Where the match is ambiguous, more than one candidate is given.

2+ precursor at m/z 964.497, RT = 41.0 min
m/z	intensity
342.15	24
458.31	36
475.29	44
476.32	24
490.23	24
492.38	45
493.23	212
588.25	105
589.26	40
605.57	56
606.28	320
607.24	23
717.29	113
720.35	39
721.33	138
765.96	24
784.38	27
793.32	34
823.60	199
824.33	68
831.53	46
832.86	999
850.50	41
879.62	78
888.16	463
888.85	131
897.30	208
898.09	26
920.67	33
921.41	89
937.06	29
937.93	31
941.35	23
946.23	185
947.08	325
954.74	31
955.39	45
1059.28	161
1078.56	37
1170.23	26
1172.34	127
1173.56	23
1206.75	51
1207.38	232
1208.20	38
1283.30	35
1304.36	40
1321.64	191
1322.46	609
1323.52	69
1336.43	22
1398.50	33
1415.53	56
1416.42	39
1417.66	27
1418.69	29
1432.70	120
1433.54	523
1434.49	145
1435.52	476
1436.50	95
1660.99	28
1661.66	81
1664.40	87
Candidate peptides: {"K[Label:13C(6)]EPK[Label:13C(6)]PEPMEEDLPENK[Label:13C(6)]": "99%"}
Modified residues: a heavy SILAC label on K1, a heavy SILAC label on K4 and a heavy SILAC label on K16 | Elemental formula: C64[13C]18H132N20O30S | Explained intensity: 68% | Species: Mus musculus | Precursor neutral mass: 1926.979 Da | Stretches of unproven order: E6-M8, E10-D11, P13-E14, N15-K16
Peak annotations:
  490.23 y_8++
  493.23 y_4+
  588.25 y_5-H2O+
  606.28 y_5+
  607.24 y_5+ M+1
  717.29 y_12++
  721.33 b_6+ or y_6+
  784.38 y_13++
  832.86 y_14++
  850.50 y_7+
  888.16 b_15++ or y_15-H2O++
  897.30 y_15++
  921.41 a_8+
  955.39 parent-H2O++
  1078.56 b_9+
  1207.38 y_10+ or b_10+
  1304.36 b_11-H2O+
  1322.46 b_11+
  1323.52 b_11+ M+1
  1336.43 y_11+
  1415.53 y_12-H2O+
  1418.69 b_12-NH3+
  1433.54 y_12+
  1434.49 y_12+ M+1
  1435.52 b_12+
  1436.50 b_12+ M+1
  1661.66 b_14+
  1664.40 y_14+

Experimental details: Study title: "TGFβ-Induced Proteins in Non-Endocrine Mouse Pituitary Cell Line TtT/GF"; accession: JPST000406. Derived from Mus musculus. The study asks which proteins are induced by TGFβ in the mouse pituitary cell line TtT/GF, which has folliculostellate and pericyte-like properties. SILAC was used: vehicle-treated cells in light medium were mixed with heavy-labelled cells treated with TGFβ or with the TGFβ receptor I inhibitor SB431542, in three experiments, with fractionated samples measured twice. Experimental condition: strain: TtT/GF; material: cultured cells; silac mix: vehicle (light) and TGFβ (heavy); fraction: fraction 4. Digestion enzyme: trypsin. Instrument used: LTQ Orbitrap. Low-resolution MS/MS; allow 0.5 m/z on fragment masses.